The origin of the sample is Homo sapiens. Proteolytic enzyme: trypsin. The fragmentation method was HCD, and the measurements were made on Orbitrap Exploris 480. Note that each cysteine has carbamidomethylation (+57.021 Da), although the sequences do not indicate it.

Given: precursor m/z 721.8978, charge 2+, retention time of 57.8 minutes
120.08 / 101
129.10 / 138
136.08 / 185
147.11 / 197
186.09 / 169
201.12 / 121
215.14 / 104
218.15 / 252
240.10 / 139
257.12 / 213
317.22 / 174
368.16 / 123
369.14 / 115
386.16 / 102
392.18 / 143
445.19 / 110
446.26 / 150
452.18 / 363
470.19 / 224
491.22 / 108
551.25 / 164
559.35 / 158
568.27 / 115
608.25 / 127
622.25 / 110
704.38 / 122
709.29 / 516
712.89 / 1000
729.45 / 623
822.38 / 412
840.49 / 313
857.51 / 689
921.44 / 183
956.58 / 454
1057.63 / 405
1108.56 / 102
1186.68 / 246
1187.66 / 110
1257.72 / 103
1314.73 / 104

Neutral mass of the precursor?
Neutral mass = 2 × (m/z − 1.00728) = 1441.781 Da.

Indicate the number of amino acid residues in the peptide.
14 residues long.

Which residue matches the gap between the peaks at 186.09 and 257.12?
The gap amounts to 71.03; the matching residue is alanine (A) at residue mass 71.04.

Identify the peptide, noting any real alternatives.
QGAETVQGLLEVAK (0.99)

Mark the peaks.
[(712.89, "prec-H2O++"), (857.51, "y8+"), (729.45, "y7+"), (956.58, "y9+"), (1057.63, "y10+"), (840.49, "y8-NH3+"), (218.15, "y2+"), (1186.68, "y11+"), (470.19, "b5-NH3+"), (257.12, "b3+"), (147.11, "y1+"), (317.22, "y3+"), (186.09, "b2+"), (559.35, "y5+"), (446.26, "y4+"), (240.10, "b3-NH3+"), (129.10, "y1-H2O+"), (368.16, "b4-H2O+"), (201.12, "y2-NH3+"), (369.14, "b4-NH3+"), (568.27, "b6-H2O+"), (1314.73, "y13+"), (1257.72, "y12+"), (1108.56, "b11-H2O+")]

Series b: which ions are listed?
b2 and b3.